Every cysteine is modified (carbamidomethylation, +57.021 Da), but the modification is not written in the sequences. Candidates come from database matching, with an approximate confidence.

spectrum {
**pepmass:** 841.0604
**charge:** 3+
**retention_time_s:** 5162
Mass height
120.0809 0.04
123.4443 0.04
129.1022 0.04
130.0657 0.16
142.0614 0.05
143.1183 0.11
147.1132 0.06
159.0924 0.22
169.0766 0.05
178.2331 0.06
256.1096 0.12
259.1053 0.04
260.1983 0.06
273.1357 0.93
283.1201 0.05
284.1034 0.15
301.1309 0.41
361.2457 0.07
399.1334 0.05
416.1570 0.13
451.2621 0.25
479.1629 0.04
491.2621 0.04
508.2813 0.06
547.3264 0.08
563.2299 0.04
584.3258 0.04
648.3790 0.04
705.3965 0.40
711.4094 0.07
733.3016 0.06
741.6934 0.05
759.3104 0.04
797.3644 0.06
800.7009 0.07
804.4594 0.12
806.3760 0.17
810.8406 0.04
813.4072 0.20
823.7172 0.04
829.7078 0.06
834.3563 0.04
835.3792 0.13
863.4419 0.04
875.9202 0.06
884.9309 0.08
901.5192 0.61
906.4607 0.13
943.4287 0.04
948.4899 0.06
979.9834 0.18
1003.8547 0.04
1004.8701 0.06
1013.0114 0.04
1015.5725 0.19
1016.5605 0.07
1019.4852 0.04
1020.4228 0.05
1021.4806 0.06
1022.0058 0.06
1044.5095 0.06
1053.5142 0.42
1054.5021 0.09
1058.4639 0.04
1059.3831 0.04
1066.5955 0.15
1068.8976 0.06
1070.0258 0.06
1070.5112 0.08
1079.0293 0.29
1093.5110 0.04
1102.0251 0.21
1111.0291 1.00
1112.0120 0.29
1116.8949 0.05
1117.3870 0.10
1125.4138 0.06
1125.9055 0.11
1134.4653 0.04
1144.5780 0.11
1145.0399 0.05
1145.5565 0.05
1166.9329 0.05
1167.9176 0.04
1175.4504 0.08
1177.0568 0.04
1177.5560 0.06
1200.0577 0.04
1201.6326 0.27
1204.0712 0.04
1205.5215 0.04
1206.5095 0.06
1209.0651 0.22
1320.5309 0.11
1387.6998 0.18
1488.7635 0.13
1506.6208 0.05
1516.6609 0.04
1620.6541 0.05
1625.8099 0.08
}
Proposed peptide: NWDFM[Oxidation]SVHTWGENPVGTWTLK [almost certain]
Mods: oxidation on M5
Formula: C116H161N29O33S
Mass error: +2.4 ppm
Share of listed intensity explained: 65%
Source protein: Neuroendocrine convertase 1 (Pcsk1, P63239)
Observed mass: 2520.159 Da
Order taken from the database: S6-V7, G11-E12
Fragment ions: 147.1132: y1; 260.1983: y2; 361.2457: y3; 547.3264: y4; 648.3790: y5; 705.3965: y6; 804.4594: y7; 901.5192: y8; 451.2621: y8^2; 1015.5725: y9; 508.2813: y9^2; 1201.6326: y11; 1387.6998: y12; 1488.7635: y13; 1625.8099: y14; 813.4072: y14^2; 906.4607: y16^2; 979.9834: y17^2; 1053.5142: y18^2; 1111.0291: y19^2; 1204.0712: y20^2; 301.1309: b2; 416.1570: b3; 563.2299: b4; 1134.4653: b9; 1320.5309: b10; 1506.6208: b12; 1620.6541: b13; 810.8406: b13^2; 129.1022: y1-H2O; 1044.5095: y18-H2O^2; 1079.0293: y19-CH4SO^2; 1102.0251: y19-H2O^2; 283.1201: b2-H2O; 284.1034: b2-NH3; 399.1334: b3-NH3; 733.3016: b6-CH4SO; 273.1357: a2; 835.3792: p-NH3^3; 120.0809: imm(F); 159.0924: imm(W)

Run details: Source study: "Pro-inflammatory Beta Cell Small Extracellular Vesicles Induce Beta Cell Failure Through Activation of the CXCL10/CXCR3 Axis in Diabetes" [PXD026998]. Biological source: Mus musculus. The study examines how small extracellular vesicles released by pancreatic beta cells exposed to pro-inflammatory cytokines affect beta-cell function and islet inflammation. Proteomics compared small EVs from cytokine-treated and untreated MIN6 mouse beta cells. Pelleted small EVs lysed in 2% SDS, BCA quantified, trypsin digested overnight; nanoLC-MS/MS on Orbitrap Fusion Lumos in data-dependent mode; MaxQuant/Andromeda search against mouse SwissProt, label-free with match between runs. The sample: strain: MIN6; material: small extracellular vesicles from beta cells. Enzyme used for proteolysis: trypsin. Precursors were fragmented using HCD; instrument: Orbitrap Fusion Lumos.